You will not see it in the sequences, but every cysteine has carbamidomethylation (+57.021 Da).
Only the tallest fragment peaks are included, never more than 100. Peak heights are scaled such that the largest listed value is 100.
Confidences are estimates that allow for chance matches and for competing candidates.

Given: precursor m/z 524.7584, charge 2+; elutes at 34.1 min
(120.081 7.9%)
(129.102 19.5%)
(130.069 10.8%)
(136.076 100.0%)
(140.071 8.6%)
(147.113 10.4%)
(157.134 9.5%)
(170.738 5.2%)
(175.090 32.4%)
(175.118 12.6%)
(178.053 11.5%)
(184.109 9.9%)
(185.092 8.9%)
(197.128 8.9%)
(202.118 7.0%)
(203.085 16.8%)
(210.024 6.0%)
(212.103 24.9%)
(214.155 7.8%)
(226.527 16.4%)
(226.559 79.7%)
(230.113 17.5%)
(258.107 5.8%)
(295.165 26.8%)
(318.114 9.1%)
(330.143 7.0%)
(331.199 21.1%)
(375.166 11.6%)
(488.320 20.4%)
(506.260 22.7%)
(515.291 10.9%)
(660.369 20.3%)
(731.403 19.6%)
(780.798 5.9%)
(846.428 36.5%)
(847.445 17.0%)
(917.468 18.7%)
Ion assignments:
- a2, 175.090
- y1, 175.118
- b2, 203.085
- int(ADA), 258.107
- b3, 318.114
- y4, 488.320
- y6, 660.369
- y7, 731.403
- y8, 846.428
- y9, 917.468
Peptide: MADAGDVLTR (99%)
Molecular formula: C42H73N13O16S; Mass error: +0.3 ppm; Intensity explained: 28%; Bonds covered: 6 of 9; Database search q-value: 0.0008; Source protein: TOG domain-containing protein (FOMPIDRAFT_1025633, S8FB72); Position in protein: 145-154; Precursor neutral mass: 1047.502 Da; Residues whose order the peaks leave open: G5-D6, V7-T9

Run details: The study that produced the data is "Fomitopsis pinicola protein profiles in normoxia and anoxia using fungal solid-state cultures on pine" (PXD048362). The sample is from Fomitopsis pinicola. Proteins run briefly into SDS-PAGE, excised as a single band, trypsin digested; peptides analysed by LC-MS/MS on an Orbitrap (Q-Exactive HF / Exploris 480). Digestion: trypsin. Data were collected on Orbitrap Exploris 480.